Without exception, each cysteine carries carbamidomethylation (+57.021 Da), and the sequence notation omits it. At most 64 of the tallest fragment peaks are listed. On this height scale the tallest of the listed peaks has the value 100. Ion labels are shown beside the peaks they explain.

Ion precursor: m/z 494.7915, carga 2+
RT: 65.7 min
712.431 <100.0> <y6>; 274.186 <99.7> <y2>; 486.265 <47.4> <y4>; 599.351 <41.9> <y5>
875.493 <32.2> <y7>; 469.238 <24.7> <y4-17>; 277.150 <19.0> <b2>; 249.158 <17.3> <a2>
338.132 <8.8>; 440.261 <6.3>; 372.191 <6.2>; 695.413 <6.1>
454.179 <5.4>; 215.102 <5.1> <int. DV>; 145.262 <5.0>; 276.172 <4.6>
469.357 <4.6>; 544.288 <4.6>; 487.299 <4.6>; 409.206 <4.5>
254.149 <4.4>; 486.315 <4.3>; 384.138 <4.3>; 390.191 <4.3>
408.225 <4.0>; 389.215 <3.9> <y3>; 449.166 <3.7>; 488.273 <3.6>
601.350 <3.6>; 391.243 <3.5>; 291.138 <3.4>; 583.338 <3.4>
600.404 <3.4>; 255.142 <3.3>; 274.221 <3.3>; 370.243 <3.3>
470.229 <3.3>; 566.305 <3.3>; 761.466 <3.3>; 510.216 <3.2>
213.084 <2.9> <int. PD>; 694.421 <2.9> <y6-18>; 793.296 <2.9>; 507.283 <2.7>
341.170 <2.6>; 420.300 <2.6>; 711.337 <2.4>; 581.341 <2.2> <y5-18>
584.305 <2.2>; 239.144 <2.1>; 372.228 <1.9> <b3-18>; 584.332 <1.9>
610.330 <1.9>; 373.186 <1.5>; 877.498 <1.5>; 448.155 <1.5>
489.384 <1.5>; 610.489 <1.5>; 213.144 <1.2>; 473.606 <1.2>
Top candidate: LYLIPDVR
Chance of being right: 99%
Modified residues: none | Elemental formula: C47H77N11O12 | Cleavages seen: 6 of 7 | Measured neutral mass: 987.568 Da | Stretches of unproven order: V7-R8

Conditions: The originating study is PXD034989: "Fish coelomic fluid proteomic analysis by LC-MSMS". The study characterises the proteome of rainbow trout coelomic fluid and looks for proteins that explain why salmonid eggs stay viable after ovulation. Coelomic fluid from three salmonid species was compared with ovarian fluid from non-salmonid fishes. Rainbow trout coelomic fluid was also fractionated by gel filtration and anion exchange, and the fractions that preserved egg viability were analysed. Cleavage enzyme: trypsin. Instrument used: timsTOF Pro.